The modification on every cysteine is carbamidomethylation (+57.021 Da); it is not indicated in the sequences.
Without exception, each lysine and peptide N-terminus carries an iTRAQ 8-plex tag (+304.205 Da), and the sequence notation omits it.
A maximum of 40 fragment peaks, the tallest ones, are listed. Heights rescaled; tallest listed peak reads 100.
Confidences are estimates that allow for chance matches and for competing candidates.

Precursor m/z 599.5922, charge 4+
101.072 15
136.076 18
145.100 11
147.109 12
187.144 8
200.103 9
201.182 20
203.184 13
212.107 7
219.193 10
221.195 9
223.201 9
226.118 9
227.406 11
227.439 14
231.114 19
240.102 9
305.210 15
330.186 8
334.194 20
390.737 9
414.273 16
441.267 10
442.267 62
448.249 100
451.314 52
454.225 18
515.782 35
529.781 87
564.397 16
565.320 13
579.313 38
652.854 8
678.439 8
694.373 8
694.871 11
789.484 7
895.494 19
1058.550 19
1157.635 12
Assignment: HPQLDYVFTLAQNLK
Certainty: confident, 99%
Alternatives: none
PTMs: only the fixed ones; Backbone bonds with an ion: 10 of 14; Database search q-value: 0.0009; Precursor neutral mass: 2394.340 Da
Peak identities:
101.072 15 <Q immonium>
136.076 18 <Y immonium>
145.100 11 <?>
147.109 12 <?>
187.144 8 <?>
200.103 9 <int AQ>
201.182 20 <?>
203.184 13 <?>
212.107 7 <?>
219.193 10 <?>
221.195 9 <?>
223.201 9 <?>
226.118 9 <int PQ>
227.406 11 <?>
227.439 14 <?>
231.114 19 <?>
240.102 9 <?>
305.210 15 <tag ion>
330.186 8 <?>
334.194 20 <b3^2+>
390.737 9 <b4^2+>
414.273 16 <a1>
441.267 10 <?>
442.267 62 <b1>
448.249 100 <b5^2+>
451.314 52 <y1>
454.225 18 <int PQLD>
515.782 35 <?>
529.781 87 <b6^2+>
564.397 16 <y2>
565.320 13 <?>
579.313 38 <b7^2+>
652.854 8 <b8^2+>
678.439 8 <y3>
694.373 8 <b9-18^2+>
694.871 11 <b9-17^2+>
789.484 7 <y4-17>
895.494 19 <b5>
1058.550 19 <b6>
1157.635 12 <b7>

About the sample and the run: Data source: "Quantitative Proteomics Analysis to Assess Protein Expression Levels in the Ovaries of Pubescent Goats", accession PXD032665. Sample species: Capra hircus. Experimental condition: strain: Anhui white goat; material: ovary; itraq mix: prepubertal and pubertal ovaries. Proteins were digested with trypsin. These spectra were measured on Q Exactive HF.